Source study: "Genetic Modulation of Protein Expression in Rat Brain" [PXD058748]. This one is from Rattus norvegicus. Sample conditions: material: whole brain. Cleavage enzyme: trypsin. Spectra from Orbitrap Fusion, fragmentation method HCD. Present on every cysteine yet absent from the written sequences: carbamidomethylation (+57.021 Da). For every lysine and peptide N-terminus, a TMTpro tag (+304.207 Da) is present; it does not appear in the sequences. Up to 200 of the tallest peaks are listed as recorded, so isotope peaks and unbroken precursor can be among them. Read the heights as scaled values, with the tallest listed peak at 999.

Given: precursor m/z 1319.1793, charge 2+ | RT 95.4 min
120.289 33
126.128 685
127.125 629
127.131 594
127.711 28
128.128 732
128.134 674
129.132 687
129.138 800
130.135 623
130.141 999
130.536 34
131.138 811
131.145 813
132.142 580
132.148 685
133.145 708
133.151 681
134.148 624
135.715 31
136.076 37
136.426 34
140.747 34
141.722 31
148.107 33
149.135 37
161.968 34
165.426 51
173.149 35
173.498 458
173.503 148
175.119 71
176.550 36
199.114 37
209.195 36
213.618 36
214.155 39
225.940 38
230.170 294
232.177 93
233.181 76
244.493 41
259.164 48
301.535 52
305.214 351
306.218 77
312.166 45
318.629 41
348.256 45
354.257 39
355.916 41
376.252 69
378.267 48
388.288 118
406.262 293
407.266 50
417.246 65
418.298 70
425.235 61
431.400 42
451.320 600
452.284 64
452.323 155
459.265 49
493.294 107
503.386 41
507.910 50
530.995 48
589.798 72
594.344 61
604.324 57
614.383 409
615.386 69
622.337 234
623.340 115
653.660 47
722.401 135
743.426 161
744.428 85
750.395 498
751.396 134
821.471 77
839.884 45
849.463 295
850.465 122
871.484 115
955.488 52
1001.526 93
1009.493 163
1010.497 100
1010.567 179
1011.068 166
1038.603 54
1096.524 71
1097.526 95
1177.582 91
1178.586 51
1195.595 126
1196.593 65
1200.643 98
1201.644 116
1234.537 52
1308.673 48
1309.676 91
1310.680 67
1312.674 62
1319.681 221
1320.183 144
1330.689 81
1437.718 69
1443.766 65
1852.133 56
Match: TSEQVCSVLESLEQEYK (confident)
Mass error: -2.3 ppm
Intensity explained: 79%
Bond coverage: 14 of 16
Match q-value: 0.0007
Species: Rattus norvegicus
Neutral mass: 2636.344 Da
Ion assignments: 126.128 is tag reporter, 127.125 is tag reporter, 127.131 is tag reporter, 128.128 is tag reporter, 128.134 is tag reporter, 129.132 is tag reporter, 129.138 is tag reporter, 130.135 is tag reporter, 130.141 is tag reporter, 131.138 is tag reporter, 131.145 is tag reporter, 132.142 is tag reporter, 132.148 is tag reporter, 133.145 is tag reporter, 133.151 is tag reporter, 134.148 is tag reporter, 136.076 is Imm-Y, 305.214 is tag ion, 306.218 is tag ion M+1, 378.267 is a1, 406.262 is b1, 407.266 is b1 M+1, 451.320 is y1, 452.323 is y1 M+1, 493.294 is b2, 594.344 is a3, 604.324 is b3-18, 614.383 is y2, 615.386 is y2 M+1, 622.337 is b3, 623.340 is b3 M+1, 722.401 is a4, 743.426 is y3, 744.428 is y3 M+1, 750.395 is b4, 751.396 is b4 M+1, 821.471 is a5, 849.463 is b5, 850.465 is b5 M+1, 871.484 is y4, 1009.493 is b6, 1010.497 is b6 M+1, 1096.524 is b7, 1097.526 is b7 M+1, 1177.582 is b8-18, 1178.586 is b8-18 M+1, 1195.595 is b8, 1196.593 is b8 M+1, 1200.643 is y7, 1201.644 is y7 M+1, 1308.673 is b9, 1437.718 is b10